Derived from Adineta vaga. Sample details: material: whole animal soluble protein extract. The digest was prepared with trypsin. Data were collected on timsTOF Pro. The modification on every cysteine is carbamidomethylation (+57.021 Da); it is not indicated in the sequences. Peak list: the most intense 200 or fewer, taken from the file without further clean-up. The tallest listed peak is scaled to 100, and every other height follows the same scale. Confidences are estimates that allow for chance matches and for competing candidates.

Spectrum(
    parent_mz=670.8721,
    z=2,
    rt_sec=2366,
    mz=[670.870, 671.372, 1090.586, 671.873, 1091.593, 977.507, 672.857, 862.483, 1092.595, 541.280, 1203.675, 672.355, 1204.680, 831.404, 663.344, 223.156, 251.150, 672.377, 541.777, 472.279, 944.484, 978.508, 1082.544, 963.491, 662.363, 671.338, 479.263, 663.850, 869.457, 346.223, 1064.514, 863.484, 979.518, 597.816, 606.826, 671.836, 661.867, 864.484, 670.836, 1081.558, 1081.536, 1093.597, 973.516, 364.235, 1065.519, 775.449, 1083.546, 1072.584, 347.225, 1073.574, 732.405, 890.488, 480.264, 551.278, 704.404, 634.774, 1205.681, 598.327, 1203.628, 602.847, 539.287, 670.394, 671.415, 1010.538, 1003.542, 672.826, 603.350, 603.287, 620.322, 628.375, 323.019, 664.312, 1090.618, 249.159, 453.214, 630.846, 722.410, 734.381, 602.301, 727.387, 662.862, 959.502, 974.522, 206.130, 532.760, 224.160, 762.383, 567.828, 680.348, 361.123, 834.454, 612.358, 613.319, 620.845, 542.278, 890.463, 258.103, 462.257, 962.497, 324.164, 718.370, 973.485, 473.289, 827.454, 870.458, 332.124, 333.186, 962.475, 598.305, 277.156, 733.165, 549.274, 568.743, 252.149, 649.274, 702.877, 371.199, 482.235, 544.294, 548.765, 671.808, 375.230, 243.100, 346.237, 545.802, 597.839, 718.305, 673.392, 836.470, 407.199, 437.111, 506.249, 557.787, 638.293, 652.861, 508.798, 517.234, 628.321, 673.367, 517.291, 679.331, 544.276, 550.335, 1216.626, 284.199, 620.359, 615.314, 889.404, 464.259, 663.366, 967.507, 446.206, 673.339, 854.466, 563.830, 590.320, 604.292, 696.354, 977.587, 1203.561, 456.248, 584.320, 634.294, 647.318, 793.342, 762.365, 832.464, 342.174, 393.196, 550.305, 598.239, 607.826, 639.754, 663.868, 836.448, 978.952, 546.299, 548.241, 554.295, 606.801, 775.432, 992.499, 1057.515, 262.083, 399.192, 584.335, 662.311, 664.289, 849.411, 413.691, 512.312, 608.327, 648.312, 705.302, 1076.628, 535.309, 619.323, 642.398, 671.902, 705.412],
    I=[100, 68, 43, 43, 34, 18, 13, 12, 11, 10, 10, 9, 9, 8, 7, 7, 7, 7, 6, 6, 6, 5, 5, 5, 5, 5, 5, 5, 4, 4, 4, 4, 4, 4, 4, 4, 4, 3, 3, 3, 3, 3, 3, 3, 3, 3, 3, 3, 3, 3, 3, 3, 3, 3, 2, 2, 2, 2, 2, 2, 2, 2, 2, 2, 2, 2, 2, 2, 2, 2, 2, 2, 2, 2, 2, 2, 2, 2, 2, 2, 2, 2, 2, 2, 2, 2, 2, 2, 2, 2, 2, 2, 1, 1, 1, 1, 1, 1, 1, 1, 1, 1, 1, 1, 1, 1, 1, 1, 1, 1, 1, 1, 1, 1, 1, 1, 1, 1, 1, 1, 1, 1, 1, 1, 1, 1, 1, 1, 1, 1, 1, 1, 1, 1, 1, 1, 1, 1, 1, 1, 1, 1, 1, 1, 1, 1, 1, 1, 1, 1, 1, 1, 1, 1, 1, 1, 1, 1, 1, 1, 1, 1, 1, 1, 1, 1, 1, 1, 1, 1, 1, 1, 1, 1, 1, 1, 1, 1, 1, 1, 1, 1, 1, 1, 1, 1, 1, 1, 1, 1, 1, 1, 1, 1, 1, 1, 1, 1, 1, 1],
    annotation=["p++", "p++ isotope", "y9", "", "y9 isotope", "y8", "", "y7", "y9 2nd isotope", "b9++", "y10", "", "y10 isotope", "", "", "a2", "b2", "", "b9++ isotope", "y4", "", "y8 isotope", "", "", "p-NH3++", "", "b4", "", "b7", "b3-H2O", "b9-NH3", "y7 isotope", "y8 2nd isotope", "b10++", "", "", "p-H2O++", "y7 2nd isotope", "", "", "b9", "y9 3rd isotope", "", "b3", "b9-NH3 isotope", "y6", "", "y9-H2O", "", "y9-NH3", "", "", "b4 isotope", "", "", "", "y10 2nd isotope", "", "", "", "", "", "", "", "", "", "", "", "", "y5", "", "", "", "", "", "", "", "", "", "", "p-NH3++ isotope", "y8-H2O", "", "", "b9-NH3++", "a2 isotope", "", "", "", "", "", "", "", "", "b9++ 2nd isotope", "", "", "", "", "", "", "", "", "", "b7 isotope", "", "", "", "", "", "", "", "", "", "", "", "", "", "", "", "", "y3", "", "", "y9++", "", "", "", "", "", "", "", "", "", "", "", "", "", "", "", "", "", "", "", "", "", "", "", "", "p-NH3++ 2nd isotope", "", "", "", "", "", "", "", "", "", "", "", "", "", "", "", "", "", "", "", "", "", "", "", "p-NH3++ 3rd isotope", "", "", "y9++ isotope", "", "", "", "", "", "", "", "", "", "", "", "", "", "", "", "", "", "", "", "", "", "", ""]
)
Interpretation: HIIDSFRPDIK
P(correct): 99%
Mods: none
Molecular formula: C61H97N17O17
Share of listed intensity explained: 58%
Backbone bonds with an ion: 10 of 10
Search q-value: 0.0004
Precursor neutral mass: 1339.730 Da
Residues the ladder does not order: none